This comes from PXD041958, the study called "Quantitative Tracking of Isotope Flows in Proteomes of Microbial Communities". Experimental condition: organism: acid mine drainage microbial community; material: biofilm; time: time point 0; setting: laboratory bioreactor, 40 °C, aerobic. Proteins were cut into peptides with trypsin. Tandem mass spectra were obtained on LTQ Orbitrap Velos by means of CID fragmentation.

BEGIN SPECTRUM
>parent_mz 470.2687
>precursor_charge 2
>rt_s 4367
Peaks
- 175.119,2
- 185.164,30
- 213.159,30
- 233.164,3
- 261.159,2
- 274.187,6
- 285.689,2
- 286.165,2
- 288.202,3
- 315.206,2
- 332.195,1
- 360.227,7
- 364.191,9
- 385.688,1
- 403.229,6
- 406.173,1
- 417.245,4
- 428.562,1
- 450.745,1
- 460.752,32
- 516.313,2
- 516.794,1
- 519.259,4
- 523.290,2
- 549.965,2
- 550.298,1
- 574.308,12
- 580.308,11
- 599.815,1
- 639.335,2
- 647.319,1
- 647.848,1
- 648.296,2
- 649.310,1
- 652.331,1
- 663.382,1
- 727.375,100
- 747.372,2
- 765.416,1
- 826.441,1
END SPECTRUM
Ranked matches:
1. LVFYELR - very high
PTMs: none; Chemical formula: C46H70N10O11; Calculated mass: 938.5226 Da; Precursor mass error: +0.3 ppm; Cleavages seen: 6 of 6; Measured neutral mass: 938.523 Da; Order not shown by the fragments: none
Fragment annotation: 175.119 (y1) | 185.164 (a2) | 213.159 (b2) | 288.202 (y2) | 360.227 (b3) | 364.191 (y5^2) | 417.245 (y3) | 523.290 (b4) | 580.308 (y4) | 652.331 (b5) | 727.375 (y5) | 765.416 (b6) | 826.441 (y6)